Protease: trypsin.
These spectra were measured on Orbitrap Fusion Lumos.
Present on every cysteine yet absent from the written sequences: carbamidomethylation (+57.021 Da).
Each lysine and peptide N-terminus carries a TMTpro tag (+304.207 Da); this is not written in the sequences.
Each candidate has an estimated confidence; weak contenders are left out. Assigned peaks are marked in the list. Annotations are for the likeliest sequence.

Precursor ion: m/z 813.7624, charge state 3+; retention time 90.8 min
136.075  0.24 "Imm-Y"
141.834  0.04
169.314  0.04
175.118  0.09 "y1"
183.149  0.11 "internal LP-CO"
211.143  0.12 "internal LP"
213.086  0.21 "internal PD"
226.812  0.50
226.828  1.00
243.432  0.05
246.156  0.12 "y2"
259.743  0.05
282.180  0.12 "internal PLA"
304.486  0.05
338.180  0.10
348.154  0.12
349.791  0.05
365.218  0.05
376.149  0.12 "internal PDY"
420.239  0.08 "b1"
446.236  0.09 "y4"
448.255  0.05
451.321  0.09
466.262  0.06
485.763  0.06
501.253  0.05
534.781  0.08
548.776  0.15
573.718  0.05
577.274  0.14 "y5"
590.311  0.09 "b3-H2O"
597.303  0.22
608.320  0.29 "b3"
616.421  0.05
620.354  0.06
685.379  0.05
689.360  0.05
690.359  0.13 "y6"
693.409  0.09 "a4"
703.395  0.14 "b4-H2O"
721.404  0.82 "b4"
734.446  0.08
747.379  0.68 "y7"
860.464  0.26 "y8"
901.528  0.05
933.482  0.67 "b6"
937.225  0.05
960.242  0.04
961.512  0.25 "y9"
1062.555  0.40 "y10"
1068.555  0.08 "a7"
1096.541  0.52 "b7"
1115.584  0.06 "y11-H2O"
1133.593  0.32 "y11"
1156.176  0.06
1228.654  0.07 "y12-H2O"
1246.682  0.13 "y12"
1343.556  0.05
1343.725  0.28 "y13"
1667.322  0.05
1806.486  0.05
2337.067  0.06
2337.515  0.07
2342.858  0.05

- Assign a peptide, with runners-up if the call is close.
  DSTLPDYPLATTLGLMAEAR
Posterior probability: 99%

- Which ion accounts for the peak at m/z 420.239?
  m/z 420.239, ion b1, the first residue (D), charge 1+.